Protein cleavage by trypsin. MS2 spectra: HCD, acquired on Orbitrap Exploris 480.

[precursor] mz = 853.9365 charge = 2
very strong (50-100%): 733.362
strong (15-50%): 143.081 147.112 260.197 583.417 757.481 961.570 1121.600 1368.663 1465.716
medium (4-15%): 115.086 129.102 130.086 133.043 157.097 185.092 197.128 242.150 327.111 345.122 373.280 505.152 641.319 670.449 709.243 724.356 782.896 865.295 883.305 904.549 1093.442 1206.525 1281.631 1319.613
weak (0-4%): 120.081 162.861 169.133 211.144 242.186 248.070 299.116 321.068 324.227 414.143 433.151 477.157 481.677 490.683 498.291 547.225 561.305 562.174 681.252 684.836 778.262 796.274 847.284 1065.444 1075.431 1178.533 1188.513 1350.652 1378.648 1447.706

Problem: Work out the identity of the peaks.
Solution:
733.362 → y13²⁺
1465.716 → y13
961.570 → y9
1121.600 → y10
1368.663 → y12
757.481 → y7
583.417 → y5
143.081 → b2
147.112 → y1
260.197 → y2
1281.631 → y11
197.128 → VP internal
641.319 → y11²⁺
327.111 → PSC[+57.0215]-H2O internal
782.896 → y14²⁺
242.150 → b3
185.092 → PS internal
670.449 → y6
345.122 → PSC[+57.0215] internal
904.549 → y8
373.280 → y3
157.097 → PS-CO internal
129.102 → y1-H2O
133.043 → imm C(cam)
115.086 → a2
709.243 → PSC[+57.0215]C[+57.0215]GF internal
130.086 → y1-NH3
505.152 → PSC[+57.0215]C[+57.0215] internal
724.356 → y13-H2O²⁺
321.068 → C[+57.0215]C[+57.0215] internal
248.070 → SC[+57.0215] internal
324.227 → PLL internal
1447.706 → y13-H2O
562.174 → PSC[+57.0215]C[+57.0215]G internal
1350.652 → y12-H2O
242.186 → y2-H2O
684.836 → y12²⁺
120.081 → imm F
211.144 → PL internal
561.305 → y10²⁺
169.133 → VP-CO internal

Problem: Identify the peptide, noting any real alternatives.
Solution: AAVPSC[+57.0215]C[+57.0215]GFSSPLLIK, very strong, 99%